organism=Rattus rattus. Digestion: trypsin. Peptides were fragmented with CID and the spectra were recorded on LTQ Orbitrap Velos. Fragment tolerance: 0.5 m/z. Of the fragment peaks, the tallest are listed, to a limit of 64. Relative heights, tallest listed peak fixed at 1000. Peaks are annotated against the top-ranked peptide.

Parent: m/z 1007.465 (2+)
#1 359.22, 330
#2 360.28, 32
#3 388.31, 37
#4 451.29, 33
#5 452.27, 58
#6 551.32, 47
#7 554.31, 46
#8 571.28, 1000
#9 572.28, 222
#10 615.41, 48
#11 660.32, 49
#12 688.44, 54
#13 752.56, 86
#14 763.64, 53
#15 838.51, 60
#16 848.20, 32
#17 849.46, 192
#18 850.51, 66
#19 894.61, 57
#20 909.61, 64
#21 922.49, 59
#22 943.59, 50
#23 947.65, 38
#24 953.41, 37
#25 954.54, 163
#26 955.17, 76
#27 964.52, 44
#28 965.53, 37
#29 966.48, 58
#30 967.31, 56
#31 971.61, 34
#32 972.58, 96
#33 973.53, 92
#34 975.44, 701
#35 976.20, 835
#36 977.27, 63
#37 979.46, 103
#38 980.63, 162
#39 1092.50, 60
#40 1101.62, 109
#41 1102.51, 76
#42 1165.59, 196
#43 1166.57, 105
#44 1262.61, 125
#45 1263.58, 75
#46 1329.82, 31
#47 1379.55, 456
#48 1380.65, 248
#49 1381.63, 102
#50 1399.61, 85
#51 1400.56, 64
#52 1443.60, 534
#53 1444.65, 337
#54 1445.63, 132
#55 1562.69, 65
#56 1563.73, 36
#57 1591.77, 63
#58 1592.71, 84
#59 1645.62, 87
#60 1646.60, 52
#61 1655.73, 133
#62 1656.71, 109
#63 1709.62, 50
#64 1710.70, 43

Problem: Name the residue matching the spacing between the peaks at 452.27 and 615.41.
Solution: The interval measures 163.14 and matches tyrosine (Y), residue mass 163.06.

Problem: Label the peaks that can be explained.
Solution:
ion	m/z
y3 +SPR	359.22
y5 +PD	571.28
y7 +YD	849.46
y8 +D	964.52
y9 +Q	1092.50
y11 +GI	1262.61
y12 +H	1399.61
y13 +Y	1562.69
b1 +[iTRAQ8plex]-M[Oxidation]	452.27
b2 +Y	615.41
b3 +H	752.56
b5 +GI	922.49
b7 +QD	1165.59
b9 +YD	1443.60
b11 +PD	1655.73
y5-17	554.31
a5	894.61
y3+i	360.28
y5+i	572.28
y7+i	850.51
b7+i	1166.57
y11+i	1263.58
y12+i	1400.56
b9+i	1444.65
y13+i	1563.73
b11+i	1656.71

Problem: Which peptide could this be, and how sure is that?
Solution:
* [iTRAQ8plex]-M[Oxidation]YHGIQDYDPDSPR, near certain

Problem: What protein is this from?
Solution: Phytanoyl-CoA dioxygenase, peroxisomal (Phyh, P57093, Rattus norvegicus), residues 232 to 245.